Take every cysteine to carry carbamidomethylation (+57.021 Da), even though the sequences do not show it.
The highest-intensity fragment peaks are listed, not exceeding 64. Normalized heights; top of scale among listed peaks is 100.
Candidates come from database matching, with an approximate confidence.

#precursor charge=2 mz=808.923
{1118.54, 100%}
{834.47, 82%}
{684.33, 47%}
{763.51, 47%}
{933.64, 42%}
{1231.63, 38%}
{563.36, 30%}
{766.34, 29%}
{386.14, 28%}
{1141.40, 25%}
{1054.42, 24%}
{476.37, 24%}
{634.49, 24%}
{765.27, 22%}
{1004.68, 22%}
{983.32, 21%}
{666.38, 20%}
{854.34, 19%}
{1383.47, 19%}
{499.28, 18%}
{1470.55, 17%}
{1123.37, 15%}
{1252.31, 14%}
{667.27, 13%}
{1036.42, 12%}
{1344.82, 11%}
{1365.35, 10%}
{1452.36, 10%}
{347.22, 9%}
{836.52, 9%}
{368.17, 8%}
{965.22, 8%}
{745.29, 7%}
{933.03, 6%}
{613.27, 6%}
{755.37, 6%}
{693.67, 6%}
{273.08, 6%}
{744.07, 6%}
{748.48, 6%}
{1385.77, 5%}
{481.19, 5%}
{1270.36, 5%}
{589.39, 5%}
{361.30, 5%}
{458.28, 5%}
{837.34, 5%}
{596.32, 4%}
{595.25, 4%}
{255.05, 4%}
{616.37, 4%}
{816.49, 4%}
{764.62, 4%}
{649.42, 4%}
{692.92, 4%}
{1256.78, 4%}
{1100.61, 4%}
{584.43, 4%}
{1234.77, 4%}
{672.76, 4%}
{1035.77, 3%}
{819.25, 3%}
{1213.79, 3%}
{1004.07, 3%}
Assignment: (+42.01)-TELINAVAEASELSK, leaning
Observed mass: 1615.831 Da
What each peak is:
1118.54 y11
834.47 y8
684.33 b6
763.51 y7
933.64 y9
1231.63 y12
563.36 y5
766.34 b7-NH3
386.14 b3
1141.40 b11
1054.42 b10
476.37 y4
634.49 y6
765.27 b7-H2O
1004.68 y10
983.32 b9
666.38 b6-H2O
854.34 b8
1383.47 b13
499.28 b4
1470.55 b14
1123.37 b11-H2O
1036.42 b10-H2O
1344.82 y13
347.22 y3
836.52 b8-H2O
368.17 b3-H2O
745.29 y7-H2O
613.27 b5
755.37 a7
273.08 b2
481.19 b4-H2O
596.32 b5-NH3
595.25 b5-H2O
255.05 b2-H2O
816.49 y8-H2O
764.62 y7 13C
1100.61 y11-H2O
672.76 y13²⁺
1213.79 y12-H2O

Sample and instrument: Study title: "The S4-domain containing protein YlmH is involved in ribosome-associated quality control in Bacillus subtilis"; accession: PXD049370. Sampled organism(s): Bacillus subtilis subsp. subtilis str. 168. Recorded for this sample: strain: 168; material: cells; medium: LB; extract: anti-FLAG affinity pull-down, in-gel tryptic digest. Protein digestion was performed with trypsin. The instrument in this experiment was Q Exactive Plus. The fragment scans are low resolution (about ±0.5 m/z).